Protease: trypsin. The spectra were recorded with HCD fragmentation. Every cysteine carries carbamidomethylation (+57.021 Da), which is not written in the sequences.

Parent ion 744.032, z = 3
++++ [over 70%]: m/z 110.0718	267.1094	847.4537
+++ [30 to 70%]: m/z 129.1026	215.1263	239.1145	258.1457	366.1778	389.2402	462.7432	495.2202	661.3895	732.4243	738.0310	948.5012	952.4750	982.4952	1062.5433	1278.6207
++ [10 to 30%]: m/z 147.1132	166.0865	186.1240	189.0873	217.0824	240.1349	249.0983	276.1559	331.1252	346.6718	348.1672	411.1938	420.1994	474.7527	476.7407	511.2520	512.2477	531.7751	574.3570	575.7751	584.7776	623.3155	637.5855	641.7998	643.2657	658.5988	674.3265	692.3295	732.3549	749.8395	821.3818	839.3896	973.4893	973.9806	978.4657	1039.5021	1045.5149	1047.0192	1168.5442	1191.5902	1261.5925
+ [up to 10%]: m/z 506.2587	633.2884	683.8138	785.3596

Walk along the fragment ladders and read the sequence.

The precursor's neutral mass is 2229.074 Da, given m/z 744.032 and charge 3+.

The y series goes from the C-terminus, and its starting value is water plus a proton (19.018):
y1 147.1132: +128.0954 = K
y2 276.1559: +129.0427 = E
y3 389.2402: +113.0843 = L/I
y5 574.3570: +185.1168 = possibly G + K
y6 661.3895: +87.0325 = S
y7 732.4243: +71.0348 = A
y8 847.4537: +115.0294 = D
y9 948.5012: +101.0475 = T
y10 1062.5433: +114.0421 = N
y11 1191.5902: +129.0469 = E
y12 1278.6207: +87.0305 = S
Taking the last y ion from MH+ leaves 951.46 = a gap (residues unknown)

b ions: N-terminus first, starting mass one proton (1.007):
b2 267.1094: +266.1021 = possibly E + H
b3 366.1778: +99.0684 = V
b4 495.2202: +129.0424 = E
b5 623.3155: +128.0953 = K
b7 839.3896: +216.0741 = possibly D + T, or E + S
b8 952.4750: +113.0854 = L/I
b9 1039.5021: +87.0271 = S
b10 1168.5442: +129.0421 = E

So far the sequence reads [gap 266.1021]VEK[gap 216.0741]LSENTDAS[gap 185.1168]LEK, with masses in place of the unread parts. Read L as L or I.

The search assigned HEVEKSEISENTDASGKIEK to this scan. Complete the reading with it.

Gap 266.1021 -> HE (266.102)
Gap 216.0741 -> SE (216.075)
Gap 185.1168 -> GK (185.116)
Whole peptide: calculated 2229.076 Da, measured 2229.074.

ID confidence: 0.99
Labelled peaks: 110.0718: imm. H, 129.1026: y1-H2O, 147.1132: y1, 186.1240: int. GK, 189.0873: int. SE-CO, 217.0824: int. SE, 239.1145: a2, 249.0983: b2-H2O, 258.1457: y2-H2O, 267.1094: b2, 276.1559: y2, 331.1252: int. SEN, 346.6718: b6-H2O^2+, 348.1672: b3-H2O, 366.1778: b3, 389.2402: y3, 411.1938: b7-H2O^2+, 420.1994: b7^2+, 474.7527: y9^2+, 476.7407: b8^2+, 495.2202: b4, 511.2520: b9-H2O^2+, 531.7751: y10^2+, 574.3570: y5, 575.7751: b10-H2O^2+, 584.7776: b10^2+, 623.3155: b5, 633.2884: b11-NH3^2+, 641.7998: b11^2+, 661.3895: y6, 683.8138: b12-NH3^2+, 692.3295: b12^2+, 732.4243: y7, 738.0310: precursor-H2O^3+, 749.8395: b13^2+, 785.3596: b14^2+, 821.3818: b7-H2O, 839.3896: b7, 847.4537: y8, 948.5012: y9, 952.4750: b8, 973.4893: y18-H2O^2+, 973.9806: y18-NH3^2+, 982.4952: y18^2+, 1039.5021: b9, 1045.5149: y10-NH3, 1047.0192: y19^2+, 1062.5433: y10, 1168.5442: b10, 1191.5902: y11, 1261.5925: y12-NH3, 1278.6207: y12